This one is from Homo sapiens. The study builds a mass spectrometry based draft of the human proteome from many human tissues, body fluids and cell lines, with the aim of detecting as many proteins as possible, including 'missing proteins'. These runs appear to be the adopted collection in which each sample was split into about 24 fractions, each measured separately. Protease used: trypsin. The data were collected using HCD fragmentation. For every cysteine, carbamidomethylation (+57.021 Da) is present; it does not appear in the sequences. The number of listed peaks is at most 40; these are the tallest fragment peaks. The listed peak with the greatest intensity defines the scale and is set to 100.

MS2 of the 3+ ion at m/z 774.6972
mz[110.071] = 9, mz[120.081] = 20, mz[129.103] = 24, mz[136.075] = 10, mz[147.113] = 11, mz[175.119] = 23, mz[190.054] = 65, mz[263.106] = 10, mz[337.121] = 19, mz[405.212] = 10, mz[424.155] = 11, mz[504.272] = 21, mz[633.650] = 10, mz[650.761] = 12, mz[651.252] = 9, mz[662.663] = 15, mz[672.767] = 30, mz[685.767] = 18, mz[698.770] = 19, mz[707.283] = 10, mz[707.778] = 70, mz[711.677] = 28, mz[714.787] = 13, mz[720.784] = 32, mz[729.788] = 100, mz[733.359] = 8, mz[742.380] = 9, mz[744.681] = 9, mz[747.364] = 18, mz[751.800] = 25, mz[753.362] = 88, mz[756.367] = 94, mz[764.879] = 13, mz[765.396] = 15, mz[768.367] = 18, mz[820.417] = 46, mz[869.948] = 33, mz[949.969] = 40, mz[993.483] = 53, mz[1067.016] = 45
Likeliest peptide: (ac)-M(ox)FSCVKPYEDQNYSALRR (good, 90%)
PTMs: acetylation on the N-terminus and oxidation on M1; Chemical formula: C100H152N28O32S2; Intensity explained: 56%; Backbone bonds with an ion: 8 of 17; Organism: Homo sapiens; Residues the ladder does not order: P7-D10, Q11-R17
Annotated peaks:
mz,ion
120.081,imm F
136.075,imm Y
175.119,y1+
190.054,b1+
337.121,b2+
424.155,b3+
504.272,y8++
633.650,y15+++
711.677,y17+++
747.364,y12-H2O++
753.362,precursor-CH4SO+++
756.367,y12++
820.417,y13++
869.948,y14++
949.969,y15++
993.483,y16++
1067.016,y17++